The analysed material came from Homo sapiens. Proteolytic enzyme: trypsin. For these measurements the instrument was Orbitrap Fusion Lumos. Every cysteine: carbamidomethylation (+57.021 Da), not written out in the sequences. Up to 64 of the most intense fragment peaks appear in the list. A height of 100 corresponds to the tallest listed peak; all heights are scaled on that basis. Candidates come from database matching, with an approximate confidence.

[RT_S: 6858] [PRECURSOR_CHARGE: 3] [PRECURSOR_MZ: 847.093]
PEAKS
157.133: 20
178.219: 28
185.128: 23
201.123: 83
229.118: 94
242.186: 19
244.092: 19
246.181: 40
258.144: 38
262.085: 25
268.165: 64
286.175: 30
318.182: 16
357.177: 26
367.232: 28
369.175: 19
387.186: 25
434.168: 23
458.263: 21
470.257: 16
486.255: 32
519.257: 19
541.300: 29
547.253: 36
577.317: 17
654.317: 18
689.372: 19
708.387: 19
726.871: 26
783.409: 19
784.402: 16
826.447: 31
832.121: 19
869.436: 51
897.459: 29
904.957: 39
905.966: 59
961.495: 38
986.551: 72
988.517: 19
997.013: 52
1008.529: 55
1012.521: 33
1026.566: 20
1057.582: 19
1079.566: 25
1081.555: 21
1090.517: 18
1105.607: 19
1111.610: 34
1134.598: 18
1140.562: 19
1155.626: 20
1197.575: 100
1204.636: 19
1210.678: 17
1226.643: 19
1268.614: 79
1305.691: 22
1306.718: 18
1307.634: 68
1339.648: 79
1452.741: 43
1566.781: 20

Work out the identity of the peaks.
  1197.575 y10
  1339.648 y12
  1268.614 y11
  997.013 y19++
  869.436 y16++
  1452.741 y13
  904.957 y17++
  961.495 y18++
  547.253 b5
  897.459 y7
  357.177 internal LAGD
  726.871 y13++
  434.168 b4
  783.409 y14++
  519.257 a5
  244.092 internal AGD
  689.372 y5
  1140.562 y9
  784.402 b8-H2O

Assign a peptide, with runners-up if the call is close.
1) ATM[+15.9949]NLALAGDILAAGQDAHCQLLR: 99%

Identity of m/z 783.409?
At m/z 783.409 the ion is y14++, which denotes the last 14 residues (ILAAGQDAHCQLLR), charge 2+.